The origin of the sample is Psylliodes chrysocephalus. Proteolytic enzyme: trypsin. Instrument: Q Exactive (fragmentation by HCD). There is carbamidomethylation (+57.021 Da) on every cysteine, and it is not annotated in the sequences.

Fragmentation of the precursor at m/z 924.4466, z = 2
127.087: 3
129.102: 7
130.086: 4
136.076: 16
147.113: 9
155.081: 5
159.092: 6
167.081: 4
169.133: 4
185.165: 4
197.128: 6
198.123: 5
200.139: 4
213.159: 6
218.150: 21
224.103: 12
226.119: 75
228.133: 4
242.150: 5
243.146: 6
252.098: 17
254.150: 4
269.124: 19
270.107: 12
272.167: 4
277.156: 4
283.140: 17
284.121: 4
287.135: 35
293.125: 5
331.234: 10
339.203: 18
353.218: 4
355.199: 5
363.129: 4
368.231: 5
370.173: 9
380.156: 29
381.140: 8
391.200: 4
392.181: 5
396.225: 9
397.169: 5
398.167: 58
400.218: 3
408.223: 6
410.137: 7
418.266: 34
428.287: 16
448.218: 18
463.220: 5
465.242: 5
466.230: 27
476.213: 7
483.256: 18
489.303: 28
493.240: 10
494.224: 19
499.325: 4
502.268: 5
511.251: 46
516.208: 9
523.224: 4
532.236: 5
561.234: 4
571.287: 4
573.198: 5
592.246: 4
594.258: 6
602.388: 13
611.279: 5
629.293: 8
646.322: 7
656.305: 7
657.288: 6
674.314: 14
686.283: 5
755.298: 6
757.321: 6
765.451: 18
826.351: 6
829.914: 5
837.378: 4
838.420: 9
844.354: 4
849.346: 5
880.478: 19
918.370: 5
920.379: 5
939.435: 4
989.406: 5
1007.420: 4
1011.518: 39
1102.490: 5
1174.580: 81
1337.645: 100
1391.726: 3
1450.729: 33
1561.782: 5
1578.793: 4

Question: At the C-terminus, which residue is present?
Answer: Residue: lysine (K).

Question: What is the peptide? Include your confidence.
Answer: DGPQLYYMDYLASIAK (99%)

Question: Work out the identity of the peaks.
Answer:
mz,ion
1337.645,y11
1174.580,y10
226.119,internal-PQ
398.167,b4
511.251,b5
1011.518,y9
418.266,y4
1450.729,y12
380.156,b4-18
489.303,y5
218.150,y2
880.478,y8
494.224,b5-17
765.451,y7
339.203,internal-PQL
483.256,a5
252.098,b3-18
283.140,internal-GPQ
136.076,imm(Y)
674.314,b6
602.388,y6
270.107,b3
493.240,b5-18
331.234,y3
838.420,y14(2+)
370.173,a4
396.225,internal-GPQL
147.113,y1
381.140,b4-17
129.102,y1-18
646.322,a6
410.137,internal-YMD
656.305,b6-18
657.288,b6-17
502.268,internal-PQLY
829.914,y14-17(2+)
573.198,internal-YYMD
155.081,internal-GP
242.150,internal-QL
392.181,internal-DYL
198.123,internal-PQ-28
463.220,internal-DYLA
1578.793,y13
277.156,internal-LY
200.139,y2-18
837.378,b7
130.086,y1-17
523.224,internal-MDYL
127.087,internal-GP-28

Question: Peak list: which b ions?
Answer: b3, b4, b5, b6 and b7.

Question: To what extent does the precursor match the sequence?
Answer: -1.3 ppm, based on a calculated m/z of 924.4478.

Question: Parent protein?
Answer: Proteasome subunit beta (PSYICH_LOCUS4045, A0A9P0CL60), residues 111 to 126.